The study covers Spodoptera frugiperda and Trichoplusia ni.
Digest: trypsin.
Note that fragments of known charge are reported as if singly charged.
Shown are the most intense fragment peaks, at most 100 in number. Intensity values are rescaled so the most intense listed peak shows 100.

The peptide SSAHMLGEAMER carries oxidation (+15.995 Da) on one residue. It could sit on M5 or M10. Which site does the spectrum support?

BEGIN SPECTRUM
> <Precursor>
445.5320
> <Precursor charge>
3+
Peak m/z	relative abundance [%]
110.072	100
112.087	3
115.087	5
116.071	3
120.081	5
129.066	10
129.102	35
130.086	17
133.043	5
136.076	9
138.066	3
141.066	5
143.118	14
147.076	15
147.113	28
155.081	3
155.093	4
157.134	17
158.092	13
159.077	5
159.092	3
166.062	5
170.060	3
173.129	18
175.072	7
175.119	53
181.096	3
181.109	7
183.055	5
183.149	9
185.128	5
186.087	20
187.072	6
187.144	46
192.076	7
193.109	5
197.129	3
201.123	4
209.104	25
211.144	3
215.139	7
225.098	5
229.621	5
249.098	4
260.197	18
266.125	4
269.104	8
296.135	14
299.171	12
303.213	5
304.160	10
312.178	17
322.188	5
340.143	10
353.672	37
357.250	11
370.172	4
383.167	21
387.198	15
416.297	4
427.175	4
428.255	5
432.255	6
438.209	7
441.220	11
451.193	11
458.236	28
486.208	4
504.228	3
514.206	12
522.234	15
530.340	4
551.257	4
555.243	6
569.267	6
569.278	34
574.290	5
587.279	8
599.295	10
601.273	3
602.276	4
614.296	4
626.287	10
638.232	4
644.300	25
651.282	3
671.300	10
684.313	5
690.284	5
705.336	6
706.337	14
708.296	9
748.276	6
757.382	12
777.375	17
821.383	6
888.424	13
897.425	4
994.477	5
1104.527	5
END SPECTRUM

Answer: M10 (SSAHMLGEAM(ox)ER). The modification must be on M10, not on M5, to fit y3 at 451.193, b5 at 514.206 and y4 at 522.234.

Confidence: confident
Identified fragments:
Imm-H 110.07
Imm-R-NH3 112.09
a2 147.08
y1-NH3 158.09
b2 175.07
y1 175.12
internal SAH 296.14
y2 304.16
internal AHM 340.14
b4 383.17
y3-CH4SO 387.20
internal SAHM 427.18
y3 451.19
y4-CH4SO 458.24
y4-H2O 504.23
b5 514.21
y4 522.23
y5-CH4SO 587.28
y6-CH4SO 644.30
y5 651.28
b7 684.31
y6-H2O 690.28
y6 708.30
y7-CH4SO 757.38
y7 821.38
y8-CH4SO 888.42